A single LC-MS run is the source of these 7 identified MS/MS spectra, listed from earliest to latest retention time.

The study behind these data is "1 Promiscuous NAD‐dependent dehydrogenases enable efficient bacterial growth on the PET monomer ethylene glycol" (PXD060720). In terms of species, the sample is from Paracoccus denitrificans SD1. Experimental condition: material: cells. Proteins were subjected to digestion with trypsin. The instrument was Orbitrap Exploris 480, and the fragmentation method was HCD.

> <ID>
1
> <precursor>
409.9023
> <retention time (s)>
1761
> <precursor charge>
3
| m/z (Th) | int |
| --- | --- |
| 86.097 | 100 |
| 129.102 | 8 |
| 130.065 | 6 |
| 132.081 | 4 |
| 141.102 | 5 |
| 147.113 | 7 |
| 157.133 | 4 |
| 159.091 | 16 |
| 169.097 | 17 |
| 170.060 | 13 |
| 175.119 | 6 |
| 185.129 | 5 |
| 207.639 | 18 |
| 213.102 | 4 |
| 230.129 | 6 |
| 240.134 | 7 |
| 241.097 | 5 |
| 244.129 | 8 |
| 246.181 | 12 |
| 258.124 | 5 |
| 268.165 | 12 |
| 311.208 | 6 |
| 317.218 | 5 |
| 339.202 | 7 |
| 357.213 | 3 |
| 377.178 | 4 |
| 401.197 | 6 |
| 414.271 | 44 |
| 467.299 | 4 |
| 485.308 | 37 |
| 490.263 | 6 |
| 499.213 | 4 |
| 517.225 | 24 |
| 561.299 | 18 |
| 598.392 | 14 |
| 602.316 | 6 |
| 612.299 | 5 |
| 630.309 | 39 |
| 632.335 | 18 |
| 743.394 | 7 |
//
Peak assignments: 147.113 = y1 +K, 246.181 = y2 +V, 317.218 = y3 +A, 414.271 = y4 +P, 207.639 = y4^2, 485.308 = y5 +A, 598.392 = y6 +I, 244.129 = b2 +KD, 517.225 = b5 +SGE, 630.309 = b6 +L, 743.394 = b7 +I, 129.102 = y1-H2O, 499.213 = b5-H2O, 612.299 = b6-H2O, 602.316 = a6, 141.102 = internal AP-CO, 157.133 = internal IA-CO, 169.097 = internal AP, 185.129 = internal IA, 240.134 = internal APA, 268.165 = internal PAV, 339.202 = internal APAV, 86.097 = imm(L/I)
Best hit: KDSGELIAPAVK (0.99)
Precursor error: -1.6 ppm
Explained intensity: 75%
Backbone bonds with an ion: 8 of 11
From protein: Co-chaperonin GroES (groES, Q9Z463)
Apparently also in the isolation window: WAALSDR, charge 2, m/z 409.71; its peaks: 175.119 = y1, 258.124 = b2, 377.178 = y3, 490.263 = y4, 561.299 = y5, 632.335 = y6

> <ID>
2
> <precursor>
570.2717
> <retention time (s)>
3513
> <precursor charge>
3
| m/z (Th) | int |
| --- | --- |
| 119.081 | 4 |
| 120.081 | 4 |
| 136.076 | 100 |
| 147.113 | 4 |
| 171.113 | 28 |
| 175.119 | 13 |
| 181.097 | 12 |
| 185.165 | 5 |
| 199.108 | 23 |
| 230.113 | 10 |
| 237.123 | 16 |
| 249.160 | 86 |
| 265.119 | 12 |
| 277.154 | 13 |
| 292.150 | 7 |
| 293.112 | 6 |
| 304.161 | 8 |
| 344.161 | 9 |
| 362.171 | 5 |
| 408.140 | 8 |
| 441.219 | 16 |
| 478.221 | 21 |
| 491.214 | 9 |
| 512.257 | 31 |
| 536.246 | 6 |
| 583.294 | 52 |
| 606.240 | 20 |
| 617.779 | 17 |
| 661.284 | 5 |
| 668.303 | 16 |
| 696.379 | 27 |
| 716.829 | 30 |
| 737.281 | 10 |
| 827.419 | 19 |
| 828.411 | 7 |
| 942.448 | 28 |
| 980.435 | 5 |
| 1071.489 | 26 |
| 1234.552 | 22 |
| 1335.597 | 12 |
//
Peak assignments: 175.119 = y1 +R, 304.161 = y2 +E, 441.219 = y3 +H, 512.257 = y4 +A, 583.294 = y5 +A, 292.150 = y5^2, 696.379 = y6 +L, 827.419 = y7 +M, 942.448 = y8 +D, 1071.489 = y9 +E, 536.246 = y9^2, 1234.552 = y10 +Y, 617.779 = y10^2, 1335.597 = y11 +T, 668.303 = y11^2, 716.829 = y12^2 +P, 478.221 = y12^3, 277.154 = b2 +YI, 249.160 = a2, 171.113 = internal PT-CO, 181.097 = internal PT-H2O, 199.108 = internal PT, 237.123 = internal TY-CO, 265.119 = internal TY, 293.112 = internal YE, 344.161 = internal PTY-H2O, 362.171 = internal PTY, 408.140 = internal YED, 491.214 = internal PTYE, 606.240 = internal PTYED, 737.281 = internal PTYEDM, 136.076 = imm(Y)
Best hit: YIPTYEDMLAAHER (0.99)
Precursor error: +0.4 ppm
Explained intensity: 94%
Backbone bonds with an ion: 12 of 13
From protein: beta-hydroxyaspartate dehydratase (bhcB, A1B8Z2)

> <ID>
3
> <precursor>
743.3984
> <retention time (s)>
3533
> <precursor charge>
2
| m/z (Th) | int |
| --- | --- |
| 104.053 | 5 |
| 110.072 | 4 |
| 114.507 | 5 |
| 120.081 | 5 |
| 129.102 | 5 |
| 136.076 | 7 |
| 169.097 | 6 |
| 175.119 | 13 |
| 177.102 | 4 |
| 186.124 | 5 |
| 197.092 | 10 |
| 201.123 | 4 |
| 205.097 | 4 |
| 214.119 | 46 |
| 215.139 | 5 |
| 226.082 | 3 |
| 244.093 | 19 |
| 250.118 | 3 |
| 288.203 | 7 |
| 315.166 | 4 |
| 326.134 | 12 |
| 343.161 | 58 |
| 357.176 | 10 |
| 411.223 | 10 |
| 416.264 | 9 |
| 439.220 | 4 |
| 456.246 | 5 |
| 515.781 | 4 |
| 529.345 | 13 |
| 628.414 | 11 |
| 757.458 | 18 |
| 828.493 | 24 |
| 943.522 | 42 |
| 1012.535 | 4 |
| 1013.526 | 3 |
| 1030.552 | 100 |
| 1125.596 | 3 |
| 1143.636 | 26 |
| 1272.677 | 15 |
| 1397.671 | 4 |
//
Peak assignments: 175.119 = y1 +R, 288.203 = y2 +I, 416.264 = y3 +Q, 529.345 = y4 +L, 628.414 = y5 +V, 757.458 = y6 +E, 828.493 = y7 +A, 943.522 = y8 +D, 1030.552 = y9 +S, 515.781 = y9^2, 1143.636 = y10 +L, 1272.677 = y11 +E, 214.119 = b2 +VN, 343.161 = b3 +E, 456.246 = b4 +L, 1012.535 = y9-H2O, 1013.526 = y9-NH3, 197.092 = b2-NH3, 326.134 = b3-NH3, 439.220 = b4-NH3, 186.124 = a2, 315.166 = a3, 201.123 = internal LS, 226.082 = internal NE-H2O, 244.093 = internal NE, 357.176 = internal NEL
Best hit: VNELSDAEVLQIR (0.99)
Precursor error: -0.8 ppm
Explained intensity: 87%
Backbone bonds with an ion: 11 of 12
From protein: Small ribosomal subunit protein uS13 (rpsM, A1B050)

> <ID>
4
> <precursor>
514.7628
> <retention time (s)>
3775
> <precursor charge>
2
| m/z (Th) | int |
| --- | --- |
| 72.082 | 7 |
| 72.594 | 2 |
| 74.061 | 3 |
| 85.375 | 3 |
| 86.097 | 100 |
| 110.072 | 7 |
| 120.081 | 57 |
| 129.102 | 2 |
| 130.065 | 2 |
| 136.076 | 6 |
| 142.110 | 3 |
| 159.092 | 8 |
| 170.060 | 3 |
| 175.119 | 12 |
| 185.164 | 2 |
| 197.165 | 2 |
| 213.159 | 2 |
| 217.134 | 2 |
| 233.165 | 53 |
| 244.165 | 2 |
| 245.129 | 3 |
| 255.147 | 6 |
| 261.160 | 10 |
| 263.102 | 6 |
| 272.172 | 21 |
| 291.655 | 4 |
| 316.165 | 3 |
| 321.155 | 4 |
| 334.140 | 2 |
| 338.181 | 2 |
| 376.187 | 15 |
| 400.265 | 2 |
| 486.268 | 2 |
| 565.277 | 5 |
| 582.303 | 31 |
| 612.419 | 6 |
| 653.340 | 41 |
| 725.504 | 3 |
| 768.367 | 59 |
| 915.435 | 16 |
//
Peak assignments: 175.119 = y1 +R, 338.181 = y2 +Y, 582.303 = y4 +PF, 291.655 = y4^2, 653.340 = y5 +A, 768.367 = y6 +D, 915.435 = y7 +F, 261.160 = b2 +LF, 376.187 = b3 +D, 321.155 = y2-NH3, 565.277 = y4-NH3, 233.165 = a2, 217.134 = internal PF-CO, 245.129 = internal PF, 263.102 = internal FD, 316.165 = internal APF, 334.140 = internal FDA, 86.097 = imm(L/I), 120.081 = imm(F), 136.076 = imm(Y)
Best hit: LFDAPFYR (0.99)
Precursor error: -1.6 ppm
Explained intensity: 83%
Backbone bonds with an ion: 6 of 7
From protein: SAM-dependent methyltransferase (Pden_1954, A1B3F2)

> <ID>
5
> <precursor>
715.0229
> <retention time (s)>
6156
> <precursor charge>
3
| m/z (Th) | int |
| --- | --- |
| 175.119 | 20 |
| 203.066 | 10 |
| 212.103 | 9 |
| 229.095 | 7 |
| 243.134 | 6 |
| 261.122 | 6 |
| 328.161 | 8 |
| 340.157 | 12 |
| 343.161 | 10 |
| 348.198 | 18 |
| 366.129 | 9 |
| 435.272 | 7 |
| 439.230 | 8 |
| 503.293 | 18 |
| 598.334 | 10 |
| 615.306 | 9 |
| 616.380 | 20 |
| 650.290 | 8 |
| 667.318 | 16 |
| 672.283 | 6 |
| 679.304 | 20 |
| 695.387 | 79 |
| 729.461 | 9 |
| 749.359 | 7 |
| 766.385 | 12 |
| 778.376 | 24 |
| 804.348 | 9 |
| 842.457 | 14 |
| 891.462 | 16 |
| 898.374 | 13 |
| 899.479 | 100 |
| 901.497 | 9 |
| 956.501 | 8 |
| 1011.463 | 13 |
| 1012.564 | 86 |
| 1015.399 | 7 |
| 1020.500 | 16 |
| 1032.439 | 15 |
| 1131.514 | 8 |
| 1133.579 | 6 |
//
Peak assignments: 175.119 = y1 +R, 435.272 = y3 +LF, 598.334 = y4 +Y, 695.387 = y5 +P, 348.198 = y5^2, 842.457 = y6 +F, 899.479 = y7 +G, 1012.564 = y8 +L, 203.066 = b2 +SD, 366.129 = b3 +Y, 804.348 = b7, 1032.439 = b9 +NN, 1131.514 = b10 +V, 212.103 = internal PN, 229.095 = internal NN, 261.122 = internal YP, 328.161 = internal VNN, 439.230 = internal PNQV, 667.318 = internal PNQVNN
Best hit: SDYPNQVNNVLGFPYLFR (0.99)
Precursor error: -3.1 ppm
Explained intensity: 64%
Backbone bonds with an ion: 11 of 17
From protein: Malate dehydrogenase (Oxaloacetate-decarboxylating) (NADP(+)), Phosphate acetyltransferase (Pden_0848, A1B0B6)

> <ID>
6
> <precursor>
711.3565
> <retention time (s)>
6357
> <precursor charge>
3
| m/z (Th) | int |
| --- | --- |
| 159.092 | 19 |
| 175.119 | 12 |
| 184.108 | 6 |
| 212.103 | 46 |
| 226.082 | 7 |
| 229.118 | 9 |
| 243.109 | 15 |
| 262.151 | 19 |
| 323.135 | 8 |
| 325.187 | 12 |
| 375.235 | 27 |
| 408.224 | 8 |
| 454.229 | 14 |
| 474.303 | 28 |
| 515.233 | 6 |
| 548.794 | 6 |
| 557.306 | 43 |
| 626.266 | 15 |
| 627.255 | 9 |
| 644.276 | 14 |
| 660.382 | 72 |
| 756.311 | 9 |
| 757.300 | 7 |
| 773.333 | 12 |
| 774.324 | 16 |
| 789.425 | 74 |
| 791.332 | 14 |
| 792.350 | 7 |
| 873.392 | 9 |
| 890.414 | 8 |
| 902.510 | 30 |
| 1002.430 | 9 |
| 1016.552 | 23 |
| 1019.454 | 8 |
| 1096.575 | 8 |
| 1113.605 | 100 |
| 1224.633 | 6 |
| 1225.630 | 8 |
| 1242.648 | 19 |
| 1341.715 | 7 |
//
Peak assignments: 175.119 = y1 +R, 262.151 = y2 +S, 375.235 = y3 +L, 474.303 = y4 +V, 660.382 = y5 +W, 789.425 = y6 +E, 902.510 = y7 +I, 1016.552 = y8 +N, 1113.605 = y9 +P, 557.306 = y9^2, 1242.648 = y10 +E, 1341.715 = y11 +V, 243.109 = b2 +NQ, 644.276 = b6, 890.414 = b8 +FV, 1019.454 = b9 +E, 1096.575 = y9-NH3, 548.794 = y9-NH3^2, 1224.633 = y10-H2O, 1225.630 = y10-NH3, 226.082 = b2-NH3, 626.266 = b6-H2O, 627.255 = b6-NH3, 773.333 = b7-H2O, 774.324 = b7-NH3, 873.392 = b8-NH3, 1002.430 = b9-NH3, 184.108 = internal PN-CO, 212.103 = internal PN, 229.118 = internal VE, 325.187 = internal PNI, 454.229 = internal EPNI, 159.092 = imm(W)
Best hit: NQGGWTFVEPNIEWVLSR (0.99)
Precursor error: -0.5 ppm
Explained intensity: 92%
Backbone bonds with an ion: 13 of 17
From protein: 2-oxoglutarate dehydrogenase E1 component (Pden_0555, A1AZH3)

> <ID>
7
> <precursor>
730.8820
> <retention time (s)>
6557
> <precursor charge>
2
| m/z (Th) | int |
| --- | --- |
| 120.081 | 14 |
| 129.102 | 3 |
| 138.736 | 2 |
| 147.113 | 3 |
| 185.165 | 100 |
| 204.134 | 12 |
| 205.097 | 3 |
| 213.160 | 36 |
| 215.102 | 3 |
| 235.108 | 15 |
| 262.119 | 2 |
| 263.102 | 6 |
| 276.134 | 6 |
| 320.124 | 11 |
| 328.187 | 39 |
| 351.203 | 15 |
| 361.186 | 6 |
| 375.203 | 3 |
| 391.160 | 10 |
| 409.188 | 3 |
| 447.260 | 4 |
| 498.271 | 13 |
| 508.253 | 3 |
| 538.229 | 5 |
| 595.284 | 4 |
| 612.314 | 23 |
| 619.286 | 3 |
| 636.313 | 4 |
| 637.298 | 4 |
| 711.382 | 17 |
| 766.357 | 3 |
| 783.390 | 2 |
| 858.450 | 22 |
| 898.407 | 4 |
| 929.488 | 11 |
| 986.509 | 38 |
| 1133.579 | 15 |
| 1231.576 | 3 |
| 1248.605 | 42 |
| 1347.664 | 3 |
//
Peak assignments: 147.113 = y1 +K, 204.134 = y2 +G, 351.203 = y3 +F, 498.271 = y4 +F, 612.314 = y5 +N, 711.382 = y6 +V, 858.450 = y7 +F, 929.488 = y8 +A, 986.509 = y9 +G, 1133.579 = y10 +F, 1248.605 = y11 +D, 1347.664 = y12 +V, 213.160 = b2 +LV, 328.187 = b3 +D, 129.102 = y1-H2O, 595.284 = y5-NH3, 1231.576 = y11-NH3, 185.165 = a2, 205.097 = internal FG, 215.102 = internal VD, 235.108 = internal DF-CO, 262.119 = internal NF, 263.102 = internal DF, 276.134 = internal FGA, 320.124 = internal DFG, 361.186 = internal FVN, 375.203 = internal GAFV, 391.160 = internal DFGA, 409.188 = internal NFF, 508.253 = internal FVNF, 120.081 = imm(F)
Best hit: LVDFGAFVNFFGK (0.99)
Precursor error: -0.4 ppm
Explained intensity: 94%
Backbone bonds with an ion: 12 of 12
From protein: Polyribonucleotide nucleotidyltransferase (pnp, A1B5P9)